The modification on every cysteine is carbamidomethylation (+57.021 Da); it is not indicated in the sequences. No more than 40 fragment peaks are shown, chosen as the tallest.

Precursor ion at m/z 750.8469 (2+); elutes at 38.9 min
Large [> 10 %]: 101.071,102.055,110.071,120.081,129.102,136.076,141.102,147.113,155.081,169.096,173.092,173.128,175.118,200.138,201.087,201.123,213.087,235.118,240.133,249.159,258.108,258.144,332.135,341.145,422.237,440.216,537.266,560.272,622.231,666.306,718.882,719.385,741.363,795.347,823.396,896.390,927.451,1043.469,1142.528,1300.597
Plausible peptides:
- AEGTVFTEEDFQK, 99%
Modifications: none
Monoisotopic mass: 1499.6780 Da
Matched intensity: 63%
Source protein: Active regulator of SIRT1 (RPS19BP1, Q86WX3)
Protein's organism: Homo sapiens
Measured neutral mass: 1499.679 Da
Order not fixed by the main ion series: A1-E2, F11-Q12
What each peak is:
- immonium Q, 101.071
- immonium E, 102.055
- immonium F, 120.081
- y1-H2O, 129.102
- y1, 147.113
- a2, 173.092
- TV-CO internal, 173.128
- b2, 201.087
- TV internal, 201.123
- b3, 258.108
- y2-NH3, 258.144
- b4-H2O, 341.145
- y3, 422.237
- b5-H2O, 440.216
- y4, 537.266
- y5, 666.306
- y6, 795.347
- y7, 896.390
- y8, 1043.469
- y9, 1142.528
- y11, 1300.597

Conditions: The sample is from Homo sapiens. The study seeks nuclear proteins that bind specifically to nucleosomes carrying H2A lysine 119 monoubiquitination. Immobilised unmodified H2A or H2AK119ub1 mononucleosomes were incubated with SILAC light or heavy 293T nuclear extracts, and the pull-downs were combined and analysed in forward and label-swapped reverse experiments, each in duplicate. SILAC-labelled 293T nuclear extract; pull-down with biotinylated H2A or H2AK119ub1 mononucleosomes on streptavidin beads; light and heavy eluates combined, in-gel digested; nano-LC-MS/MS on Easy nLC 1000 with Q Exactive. Sample details: strain: HEK293T; material: nuclear extract pull-down; extract: mononucleosome pull-down, in-gel digest; bait: H2AK119ub1 mononucleosome and unmodified H2A mononucleosome mixed. Peptides were produced with trypsin as the protease. How were the spectra acquired? On Q Exactive, using HCD.